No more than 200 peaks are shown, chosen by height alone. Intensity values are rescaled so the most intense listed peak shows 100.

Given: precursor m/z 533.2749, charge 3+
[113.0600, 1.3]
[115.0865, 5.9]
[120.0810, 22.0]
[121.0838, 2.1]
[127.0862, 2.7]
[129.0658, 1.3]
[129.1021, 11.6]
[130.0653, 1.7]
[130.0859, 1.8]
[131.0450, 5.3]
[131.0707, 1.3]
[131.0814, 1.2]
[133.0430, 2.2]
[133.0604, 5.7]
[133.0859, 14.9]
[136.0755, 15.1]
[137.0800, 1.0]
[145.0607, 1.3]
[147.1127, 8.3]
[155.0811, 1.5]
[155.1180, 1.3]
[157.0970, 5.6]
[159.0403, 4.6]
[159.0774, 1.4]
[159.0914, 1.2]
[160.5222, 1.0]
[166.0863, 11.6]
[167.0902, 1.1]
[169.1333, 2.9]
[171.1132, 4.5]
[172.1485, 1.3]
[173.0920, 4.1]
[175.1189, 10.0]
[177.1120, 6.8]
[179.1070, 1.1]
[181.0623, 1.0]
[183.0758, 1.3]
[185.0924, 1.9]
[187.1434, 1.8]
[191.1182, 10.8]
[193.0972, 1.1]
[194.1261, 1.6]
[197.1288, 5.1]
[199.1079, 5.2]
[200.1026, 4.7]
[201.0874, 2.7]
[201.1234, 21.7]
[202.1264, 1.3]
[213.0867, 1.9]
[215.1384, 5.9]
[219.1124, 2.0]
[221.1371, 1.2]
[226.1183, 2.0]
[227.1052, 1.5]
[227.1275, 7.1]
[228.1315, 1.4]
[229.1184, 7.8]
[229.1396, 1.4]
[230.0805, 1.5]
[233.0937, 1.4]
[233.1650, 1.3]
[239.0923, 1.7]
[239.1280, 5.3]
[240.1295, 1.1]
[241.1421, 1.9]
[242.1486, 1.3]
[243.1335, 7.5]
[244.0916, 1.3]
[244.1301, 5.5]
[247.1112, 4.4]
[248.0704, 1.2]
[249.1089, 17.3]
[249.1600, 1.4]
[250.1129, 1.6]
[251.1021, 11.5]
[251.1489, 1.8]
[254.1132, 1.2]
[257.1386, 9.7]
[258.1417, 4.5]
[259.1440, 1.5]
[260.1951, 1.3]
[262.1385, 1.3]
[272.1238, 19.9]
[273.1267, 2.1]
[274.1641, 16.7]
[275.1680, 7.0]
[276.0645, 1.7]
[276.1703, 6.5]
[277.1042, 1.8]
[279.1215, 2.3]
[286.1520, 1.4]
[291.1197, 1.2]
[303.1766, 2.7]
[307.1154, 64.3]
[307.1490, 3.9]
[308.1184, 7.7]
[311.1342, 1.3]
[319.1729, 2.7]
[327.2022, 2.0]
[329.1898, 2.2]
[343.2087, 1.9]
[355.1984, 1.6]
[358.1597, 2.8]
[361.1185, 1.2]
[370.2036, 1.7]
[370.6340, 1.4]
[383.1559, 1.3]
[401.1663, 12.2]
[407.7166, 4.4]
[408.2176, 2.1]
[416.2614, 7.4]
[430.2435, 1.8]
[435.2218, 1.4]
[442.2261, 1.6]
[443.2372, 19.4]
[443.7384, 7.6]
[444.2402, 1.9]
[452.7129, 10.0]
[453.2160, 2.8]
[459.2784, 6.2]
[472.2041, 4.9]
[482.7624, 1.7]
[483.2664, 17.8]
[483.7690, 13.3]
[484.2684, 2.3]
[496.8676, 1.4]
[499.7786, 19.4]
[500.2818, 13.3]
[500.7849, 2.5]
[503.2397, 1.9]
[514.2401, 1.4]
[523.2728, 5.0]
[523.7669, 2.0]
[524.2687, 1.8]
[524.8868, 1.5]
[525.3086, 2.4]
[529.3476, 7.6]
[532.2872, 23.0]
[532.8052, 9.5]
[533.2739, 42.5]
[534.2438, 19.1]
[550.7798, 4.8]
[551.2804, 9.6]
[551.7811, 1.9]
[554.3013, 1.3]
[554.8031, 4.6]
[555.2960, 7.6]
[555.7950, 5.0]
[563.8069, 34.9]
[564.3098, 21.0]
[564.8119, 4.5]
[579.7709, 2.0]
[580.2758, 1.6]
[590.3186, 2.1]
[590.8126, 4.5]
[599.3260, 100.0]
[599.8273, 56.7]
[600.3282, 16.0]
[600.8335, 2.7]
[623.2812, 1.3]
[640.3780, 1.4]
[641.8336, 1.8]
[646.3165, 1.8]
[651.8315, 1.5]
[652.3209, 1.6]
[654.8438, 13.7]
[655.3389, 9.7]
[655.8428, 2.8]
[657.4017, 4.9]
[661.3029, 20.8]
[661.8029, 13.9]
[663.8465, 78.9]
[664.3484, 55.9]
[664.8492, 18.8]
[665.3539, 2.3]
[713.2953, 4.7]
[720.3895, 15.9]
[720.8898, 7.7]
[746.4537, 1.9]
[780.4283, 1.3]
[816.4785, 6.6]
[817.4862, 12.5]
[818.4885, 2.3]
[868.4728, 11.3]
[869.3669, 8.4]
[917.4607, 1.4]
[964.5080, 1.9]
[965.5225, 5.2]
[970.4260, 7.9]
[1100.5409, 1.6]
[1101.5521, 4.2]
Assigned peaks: 175.12 y1; 329.19 y3; 430.24 y4; 407.72 y7^2; 443.24 y8^2; 499.78 y9^2; 563.81 y10^2; 599.33 y11^2; 663.85 y12^2; 720.39 y13^2; 159.04 b1; 272.12 b2; 401.17 b3; 472.20 b4; 554.80 y10-18^2; 555.30 y10-17^2; 590.32 y11-18^2; 590.81 y11-17^2; 654.84 y12-18^2; 254.11 b2-18; 383.16 b3-18; 131.05 a1; 244.13 a2; 533.27 parent^3; 127.09 int PG-28; 155.08 int PG; 171.11 int TP-28; 173.09 int EA-28; 183.08 int EA-18; 199.11 int TP; 200.10 int AQ; 201.09 int EA; 215.14 int IE-28; 242.15 int QI; 243.13 int IE; 442.23 int IEAQ; 273.13 b2 iso1; 408.22 y7^2 iso1; 443.74 y8^2 iso1; 444.24 y8^2 iso2; 500.28 y9^2 iso1; 500.78 y9^2 iso2; 555.80 y10-17^2 iso1; 564.31 y10^2 iso1; 564.81 y10^2 iso2; 599.83 y11^2 iso1; 600.33 y11^2 iso2; 600.83 y11^2 iso3; 664.35 y12^2 iso1; 664.85 y12^2 iso2; 665.35 y12^2 iso3; 720.89 y13^2 iso1
Possible sequences:
* [Carbamyl]-DIEAQIANNRTPGR, firm
Modifications: carbamylation on the N-terminus
Elemental formula: C64H108N24O24
From protein: Zinc finger CCHC domain-containing protein 7 (ZCCHC7, Q8N3Z6)
Location: 216-229
Organism: Homo sapiens
Observed mass: 1596.803 Da
Stretches of unproven order: N8-R10, P12-G13

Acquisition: Sample origin: Homo sapiens. Recorded for this sample: strain: U2OS; treatment: hydroxyurea; time: 2 h; extract: His10-SUMO-2 conjugate purification (denaturing). Cleavage enzyme: trypsin. Fragmentation was carried out by HCD.